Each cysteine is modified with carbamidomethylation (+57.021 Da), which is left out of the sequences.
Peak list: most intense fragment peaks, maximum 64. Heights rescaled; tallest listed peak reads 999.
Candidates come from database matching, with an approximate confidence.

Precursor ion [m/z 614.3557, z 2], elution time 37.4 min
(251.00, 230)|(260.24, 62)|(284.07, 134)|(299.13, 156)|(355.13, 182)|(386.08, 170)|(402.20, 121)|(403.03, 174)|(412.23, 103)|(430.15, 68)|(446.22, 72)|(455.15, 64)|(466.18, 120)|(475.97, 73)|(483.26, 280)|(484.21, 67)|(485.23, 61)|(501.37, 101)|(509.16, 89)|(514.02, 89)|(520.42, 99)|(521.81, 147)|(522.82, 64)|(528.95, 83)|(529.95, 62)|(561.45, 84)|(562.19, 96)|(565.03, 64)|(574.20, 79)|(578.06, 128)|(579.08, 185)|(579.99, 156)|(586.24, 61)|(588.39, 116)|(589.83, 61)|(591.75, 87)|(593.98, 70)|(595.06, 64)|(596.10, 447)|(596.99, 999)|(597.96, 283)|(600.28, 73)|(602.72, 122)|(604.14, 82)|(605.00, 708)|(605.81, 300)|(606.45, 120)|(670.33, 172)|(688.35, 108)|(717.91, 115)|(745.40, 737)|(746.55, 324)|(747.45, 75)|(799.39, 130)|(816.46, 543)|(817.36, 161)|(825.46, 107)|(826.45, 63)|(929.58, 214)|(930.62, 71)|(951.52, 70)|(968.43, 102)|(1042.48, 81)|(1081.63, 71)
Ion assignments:
260.24: y2+
299.13: b3+
412.23: b4+
446.22: y4+
466.18: b5-NH3+
483.26: b5+
484.21: b5+ isotope
574.20: y5+
605.00: prec-H2O++
670.33: y6-H2O+
688.35: y6+
745.40: y7+
746.55: y7+ isotope
799.39: y8-NH3+
816.46: y8+
817.36: y8+ isotope
929.58: y9+
930.62: y9+ isotope
951.52: b10-NH3+
968.43: b10+
1081.63: b11+
Peptide: LGQIAGNQSVLK
Match probability: 0.99
Not ruled out: none
Modifications: none | Chemical formula: C53H94N16O17 | Calculated mass: 1226.6983 Da | Matched intensity: 42% | Bond coverage: 8 of 11 | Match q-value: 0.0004

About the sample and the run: Proteolysis: trypsin. MS/MS fragmentation: CID. MS2 resolution: low (0.5 m/z tolerance).